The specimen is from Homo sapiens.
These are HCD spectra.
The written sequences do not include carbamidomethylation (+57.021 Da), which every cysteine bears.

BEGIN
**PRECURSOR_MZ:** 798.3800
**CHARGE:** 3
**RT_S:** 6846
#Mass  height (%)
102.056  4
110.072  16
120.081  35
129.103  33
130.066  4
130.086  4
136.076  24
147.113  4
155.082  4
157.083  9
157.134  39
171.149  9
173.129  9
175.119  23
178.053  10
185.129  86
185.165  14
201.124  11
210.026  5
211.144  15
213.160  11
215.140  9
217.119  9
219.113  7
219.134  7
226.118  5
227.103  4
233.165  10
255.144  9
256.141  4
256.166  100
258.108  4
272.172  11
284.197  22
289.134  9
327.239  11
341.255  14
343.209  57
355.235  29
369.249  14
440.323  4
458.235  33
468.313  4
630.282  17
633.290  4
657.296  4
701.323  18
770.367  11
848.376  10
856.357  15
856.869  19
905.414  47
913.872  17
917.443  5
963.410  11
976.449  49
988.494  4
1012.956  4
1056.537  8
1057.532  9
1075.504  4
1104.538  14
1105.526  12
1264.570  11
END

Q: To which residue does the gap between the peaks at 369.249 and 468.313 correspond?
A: The gap amounts to 99.064; the matching residue is valine (V) at residue mass 99.068.

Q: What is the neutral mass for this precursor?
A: Multiplying (m/z − 1.00728) by 3 gives a neutral mass of 2392.118 Da.

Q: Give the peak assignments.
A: 175.119 = y1 +R, 272.172 = y2 +P, 343.209 = y3 +A, 458.235 = y4 +D, 630.282 = y6 +GD, 701.323 = y7 +A, 848.376 = y8 +F, 905.414 = y9 +G, 976.449 = y10 +A, 1104.538 = y11 +K, 1264.570 = y12 +C, 856.357 = y17(2+), 913.872 = y18(2+) +D, 963.410 = y19(2+) +V, 1012.956 = y20(2+) +V, 185.129 = b2 +IA, 256.166 = b3 +A, 369.249 = b4 +L, 468.313 = b5 +V, 255.144 = y2-NH3, 157.134 = a2, 341.255 = a4, 440.323 = a5, 185.165 = internal LV-CO, 213.160 = internal LV, 219.113 = internal FA, 284.197 = internal ALV, 289.134 = internal CK, 355.235 = internal AALV, 120.081 = F immonium

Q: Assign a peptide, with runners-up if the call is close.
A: IAALVVDN(+0.98)GSGMCKAGFAGDDAPR (0.99)

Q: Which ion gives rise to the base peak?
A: The peak at m/z 256.166 comes from b3, that is, the first 3 residues (IAA), charge 1+.

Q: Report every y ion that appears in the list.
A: y1, y2, y3, y4, y6, y7, y8, y9, y10, y11, y12, y17, y18, y19 and y20.

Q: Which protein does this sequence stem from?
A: Actin, cytoplasmic 1 (ACTB, P60709), residues 5 to 28.